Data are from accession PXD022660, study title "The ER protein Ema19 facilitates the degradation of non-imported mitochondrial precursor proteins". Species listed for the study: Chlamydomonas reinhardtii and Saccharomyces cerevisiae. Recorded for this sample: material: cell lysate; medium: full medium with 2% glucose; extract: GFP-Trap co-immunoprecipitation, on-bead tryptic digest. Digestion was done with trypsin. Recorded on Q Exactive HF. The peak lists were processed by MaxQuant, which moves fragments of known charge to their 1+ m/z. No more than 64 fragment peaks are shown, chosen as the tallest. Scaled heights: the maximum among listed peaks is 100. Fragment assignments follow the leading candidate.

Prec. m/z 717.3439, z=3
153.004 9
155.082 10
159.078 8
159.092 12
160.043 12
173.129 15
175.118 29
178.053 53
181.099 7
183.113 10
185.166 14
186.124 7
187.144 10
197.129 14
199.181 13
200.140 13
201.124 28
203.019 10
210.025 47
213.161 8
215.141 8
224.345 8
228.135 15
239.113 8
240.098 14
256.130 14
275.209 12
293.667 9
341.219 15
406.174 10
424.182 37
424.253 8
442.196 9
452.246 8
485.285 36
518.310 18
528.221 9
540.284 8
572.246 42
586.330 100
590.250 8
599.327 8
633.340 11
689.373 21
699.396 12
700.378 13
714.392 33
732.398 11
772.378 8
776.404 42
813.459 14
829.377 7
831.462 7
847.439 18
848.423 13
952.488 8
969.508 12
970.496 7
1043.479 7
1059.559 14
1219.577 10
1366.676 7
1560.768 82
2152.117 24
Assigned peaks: imm. W (159.092); b2-18 (239.113); b2-17 (240.098); y2 (275.209); b4-17 (442.196); y4 (518.310); b5-18 (572.246); b5 (590.250); y5 (633.340); y6-18 (714.392); y6 (732.398); y13-17(2+) (772.378); y7-18 (813.459); y7 (831.462); y9 (1059.559); y10 (1219.577); y11 (1366.676); y13 (1560.768)
Shortlist:
  QQTTMPPFC[Carbamidomethyl]NNVVDGWKK - 99%
PTMs: carbamidomethylation on C9
Chemical formula: C94H144N26O28S2
Backbone bonds with an ion: 9 of 17
Neutral mass: 2149.010 Da
Residues whose order the peaks leave open: Q1-M5, G15-W16